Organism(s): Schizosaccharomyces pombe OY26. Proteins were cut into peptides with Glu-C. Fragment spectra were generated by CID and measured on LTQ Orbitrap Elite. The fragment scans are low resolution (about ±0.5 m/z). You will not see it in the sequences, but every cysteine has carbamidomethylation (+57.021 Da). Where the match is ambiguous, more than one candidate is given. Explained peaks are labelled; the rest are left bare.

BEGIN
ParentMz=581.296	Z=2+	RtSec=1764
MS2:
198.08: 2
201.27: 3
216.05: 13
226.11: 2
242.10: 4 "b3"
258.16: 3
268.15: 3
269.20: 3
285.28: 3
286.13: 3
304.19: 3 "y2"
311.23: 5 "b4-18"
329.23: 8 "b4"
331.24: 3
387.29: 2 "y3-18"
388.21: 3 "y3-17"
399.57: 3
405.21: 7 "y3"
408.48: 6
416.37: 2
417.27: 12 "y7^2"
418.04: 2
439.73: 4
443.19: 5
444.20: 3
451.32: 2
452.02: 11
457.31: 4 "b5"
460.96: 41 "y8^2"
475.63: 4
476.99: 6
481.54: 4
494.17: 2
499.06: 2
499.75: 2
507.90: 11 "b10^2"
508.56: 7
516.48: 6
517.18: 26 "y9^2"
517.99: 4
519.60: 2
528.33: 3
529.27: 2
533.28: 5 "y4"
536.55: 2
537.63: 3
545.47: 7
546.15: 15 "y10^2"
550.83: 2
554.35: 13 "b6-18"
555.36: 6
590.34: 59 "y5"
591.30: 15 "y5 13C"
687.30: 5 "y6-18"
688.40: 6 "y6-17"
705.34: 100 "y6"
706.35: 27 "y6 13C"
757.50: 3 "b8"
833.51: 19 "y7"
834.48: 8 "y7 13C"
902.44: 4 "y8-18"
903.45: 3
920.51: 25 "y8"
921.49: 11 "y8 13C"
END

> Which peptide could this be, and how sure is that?
AGISKDGQTRE 99%